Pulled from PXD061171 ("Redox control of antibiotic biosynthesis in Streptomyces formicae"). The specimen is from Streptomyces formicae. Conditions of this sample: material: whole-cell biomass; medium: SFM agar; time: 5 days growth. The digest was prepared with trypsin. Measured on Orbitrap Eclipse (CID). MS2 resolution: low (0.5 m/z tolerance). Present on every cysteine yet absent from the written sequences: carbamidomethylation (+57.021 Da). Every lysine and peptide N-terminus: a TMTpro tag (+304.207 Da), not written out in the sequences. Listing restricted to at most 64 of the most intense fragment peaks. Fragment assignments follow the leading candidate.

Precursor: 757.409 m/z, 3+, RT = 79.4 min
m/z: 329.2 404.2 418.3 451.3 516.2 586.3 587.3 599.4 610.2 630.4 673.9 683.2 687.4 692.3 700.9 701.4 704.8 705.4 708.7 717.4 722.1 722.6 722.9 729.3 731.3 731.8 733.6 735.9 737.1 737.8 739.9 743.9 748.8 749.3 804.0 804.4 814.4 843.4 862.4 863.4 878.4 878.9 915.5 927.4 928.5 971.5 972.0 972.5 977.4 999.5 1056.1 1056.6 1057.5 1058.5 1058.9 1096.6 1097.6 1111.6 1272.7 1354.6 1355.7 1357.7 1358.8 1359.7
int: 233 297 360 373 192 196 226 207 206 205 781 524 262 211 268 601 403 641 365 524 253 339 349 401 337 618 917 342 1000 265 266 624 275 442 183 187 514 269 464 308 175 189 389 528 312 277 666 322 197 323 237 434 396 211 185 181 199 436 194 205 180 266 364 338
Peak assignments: {"y3": 329.2, "y6": 586.3, "y7": 749.3, "y8": 862.4, "y9": 999.5, "y13²⁺": 729.3, "b1": 418.3, "b3": 630.4, "b4": 701.4, "b5": 814.4, "b7": 1056.6, "b10²⁺": 705.4, "b12²⁺": 843.4, "b15²⁺": 972.0, "y16²⁺ or b13²⁺": 878.4, "y17²⁺ or b6": 927.4, "y8 M+1": 863.4}
Sequence: IPDALIESQHLYAGEPGR
How sure: near certain, 99%
Elemental formula: C95[13C]7H161N25[15N]2O31 | Monoisotopic mass: 2269.2027 Da | Bonds covered: 10 of 17 | Protein match: Hydroxyurea phosphotransferase (KY5_3704c, A0A291QAS2)